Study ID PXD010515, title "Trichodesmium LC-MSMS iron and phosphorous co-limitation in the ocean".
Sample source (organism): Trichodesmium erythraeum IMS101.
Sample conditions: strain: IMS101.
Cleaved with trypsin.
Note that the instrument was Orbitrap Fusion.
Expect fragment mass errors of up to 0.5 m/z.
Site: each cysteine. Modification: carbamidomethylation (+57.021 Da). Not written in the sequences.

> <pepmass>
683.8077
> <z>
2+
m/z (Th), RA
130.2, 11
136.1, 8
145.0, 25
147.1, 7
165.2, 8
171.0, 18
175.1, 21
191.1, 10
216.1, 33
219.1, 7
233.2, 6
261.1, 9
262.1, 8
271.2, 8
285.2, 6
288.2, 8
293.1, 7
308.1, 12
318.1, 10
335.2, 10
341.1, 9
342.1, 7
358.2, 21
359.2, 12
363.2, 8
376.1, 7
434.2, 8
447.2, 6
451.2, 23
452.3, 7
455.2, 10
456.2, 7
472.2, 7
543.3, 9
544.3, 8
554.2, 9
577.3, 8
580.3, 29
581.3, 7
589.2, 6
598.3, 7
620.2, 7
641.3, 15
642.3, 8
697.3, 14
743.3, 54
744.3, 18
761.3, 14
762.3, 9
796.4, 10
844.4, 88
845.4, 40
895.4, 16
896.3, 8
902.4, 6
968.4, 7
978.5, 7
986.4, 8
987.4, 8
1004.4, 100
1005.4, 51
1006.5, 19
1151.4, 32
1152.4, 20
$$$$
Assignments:
m/z 175.1: y1
m/z 288.2: y2
m/z 451.2: y3
m/z 580.3: y4
m/z 743.3: y5
m/z 844.4: y6
m/z 1004.4: y7
m/z 1151.4: y8
m/z 145.0: b2
m/z 216.1: b3
m/z 363.2: b4
m/z 271.2: y2-NH3
m/z 434.2: y3-NH3
m/z 986.4: y7-H2O
m/z 335.2: a4
m/z 136.1: Y immonium
m/z 452.3: y3 isotope
m/z 581.3: y4 isotope
m/z 744.3: y5 isotope
m/z 845.4: y6 isotope
m/z 1005.4: y7 isotope
m/z 1152.4: y8 isotope
Best candidate: SGAFCTYEYIR
ID confidence: confident
Calculated mass: 1365.6023 Da | Protein match: Aminotransferase, class V (Tery_0201, Q119Y4) | Protein positions: 375-385 | Residues whose order the peaks leave open: S1-G2